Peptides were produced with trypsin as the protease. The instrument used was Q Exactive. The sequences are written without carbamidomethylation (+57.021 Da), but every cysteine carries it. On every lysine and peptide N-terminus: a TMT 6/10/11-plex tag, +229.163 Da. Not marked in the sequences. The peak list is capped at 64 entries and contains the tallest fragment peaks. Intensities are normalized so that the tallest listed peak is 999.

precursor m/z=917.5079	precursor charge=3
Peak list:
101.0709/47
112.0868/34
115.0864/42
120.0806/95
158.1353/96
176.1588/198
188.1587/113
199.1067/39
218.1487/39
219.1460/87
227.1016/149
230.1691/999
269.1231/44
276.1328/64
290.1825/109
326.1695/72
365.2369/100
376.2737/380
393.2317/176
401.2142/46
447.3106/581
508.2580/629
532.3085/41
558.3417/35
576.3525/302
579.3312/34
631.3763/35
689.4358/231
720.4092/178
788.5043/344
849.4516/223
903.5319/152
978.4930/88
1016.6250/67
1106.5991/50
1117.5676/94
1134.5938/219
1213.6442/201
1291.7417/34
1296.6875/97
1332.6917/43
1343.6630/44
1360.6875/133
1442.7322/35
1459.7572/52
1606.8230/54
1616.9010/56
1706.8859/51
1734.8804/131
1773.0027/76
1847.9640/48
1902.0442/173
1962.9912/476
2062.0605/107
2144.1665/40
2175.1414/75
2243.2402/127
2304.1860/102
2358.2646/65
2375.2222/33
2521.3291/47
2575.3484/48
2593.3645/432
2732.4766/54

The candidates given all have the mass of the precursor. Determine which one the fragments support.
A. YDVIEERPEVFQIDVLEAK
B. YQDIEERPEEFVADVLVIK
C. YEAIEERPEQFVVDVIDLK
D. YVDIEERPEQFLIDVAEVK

Candidate A: YDVIEERPEVFQIDVLEAK.

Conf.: near certain
Assigned peaks: 230.1691 [whole tag] | 508.2580 [b(2)] | 447.3106 [y(2)] | 1962.9912 [b(14)] | 376.2737 [y(1)] | 788.5043 [y(5)] | 576.3525 [y(3)] | 689.4358 [y(4)] | 849.4516 [b(5)] | 1134.5938 [b(7)] | 1213.6442 [b(8)-H2O] | 720.4092 [b(4)] | 393.2317 [b(1)] | 1902.0442 [y(14)] | 903.5319 [y(6)] | 227.1016 [internal-PE] | 1360.6875 [b(9)] | 1734.8804 [b(12)] | 2243.2402 [y(17)] | 2062.0605 [b(15)] | 2304.1860 [b(17)] | 365.2369 [a(1)] | 120.0806 [F immonium] | 1117.5676 [b(7)-NH3] | 978.4930 [b(6)] | 1773.0027 [y(13)] | 2175.1414 [b(16)] | 326.1695 [internal-PEV] | 2358.2646 [y(18)] | 276.1328 [internal-FQ] | 1616.9010 [y(12)] | 1606.8230 [b(11)] | 1459.7572 [b(10)] | 1706.8859 [a(12)] | 1106.5991 [a(7)] | 1847.9640 [b(13)] | 101.0709 [Q immonium] | 1343.6630 [b(9)-NH3] | 1332.6917 [a(9)] | 2144.1665 [y(16)] | 199.1067 [internal-PE-CO] | 558.3417 [y(3)-H2O] | 1442.7322 [b(10)-NH3] | 579.3312 [a(3)] | 1291.7417 [y(9)] | 112.0868 [R-NH3 immonium] | 2375.2222 [b(18)]